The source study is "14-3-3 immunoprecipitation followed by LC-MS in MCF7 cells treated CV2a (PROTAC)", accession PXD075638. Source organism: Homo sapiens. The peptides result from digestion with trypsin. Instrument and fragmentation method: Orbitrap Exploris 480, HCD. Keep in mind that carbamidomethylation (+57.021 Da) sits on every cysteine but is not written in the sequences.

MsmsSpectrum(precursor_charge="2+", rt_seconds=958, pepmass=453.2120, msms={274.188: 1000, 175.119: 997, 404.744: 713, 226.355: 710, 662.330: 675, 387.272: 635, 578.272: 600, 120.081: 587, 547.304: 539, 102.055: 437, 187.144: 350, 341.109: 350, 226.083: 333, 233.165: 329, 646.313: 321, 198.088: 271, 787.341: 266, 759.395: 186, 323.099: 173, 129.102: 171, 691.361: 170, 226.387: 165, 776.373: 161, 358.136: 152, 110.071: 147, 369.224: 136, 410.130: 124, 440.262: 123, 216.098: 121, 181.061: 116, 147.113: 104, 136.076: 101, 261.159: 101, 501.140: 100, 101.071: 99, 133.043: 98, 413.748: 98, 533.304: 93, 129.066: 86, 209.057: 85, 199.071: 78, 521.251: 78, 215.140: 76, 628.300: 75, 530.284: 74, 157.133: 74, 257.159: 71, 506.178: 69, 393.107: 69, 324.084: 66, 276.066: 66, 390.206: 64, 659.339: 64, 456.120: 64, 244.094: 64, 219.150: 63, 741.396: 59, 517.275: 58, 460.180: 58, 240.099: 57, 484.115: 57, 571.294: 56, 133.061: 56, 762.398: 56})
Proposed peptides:
#1 ENDCIVR, confident, 99%
PTMs: only the fixed ones | Chemical formula: C35H60N12O14S | Monoisotopic mass: 904.4073 Da | Intensity explained: 42% | Bond coverage: 6 of 6 | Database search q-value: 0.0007 | Protein match: Partitioning defective 3 homolog (PARD3, Q8TEW0) | Protein positions: 320-326 | Residues the ladder does not order: none
What each peak is:
175.119 y1 +R
274.188 y2 +V
387.272 y3 +I
547.304 y4 +C
662.330 y5 +D
776.373 y6 +N
244.094 b2 +EN
257.159 y2-NH3
226.083 b2-H2O
341.109 b3-H2O
501.140 b4-H2O
102.055 a1
216.098 a2
276.066 DC internal
133.043 immonium C(cam)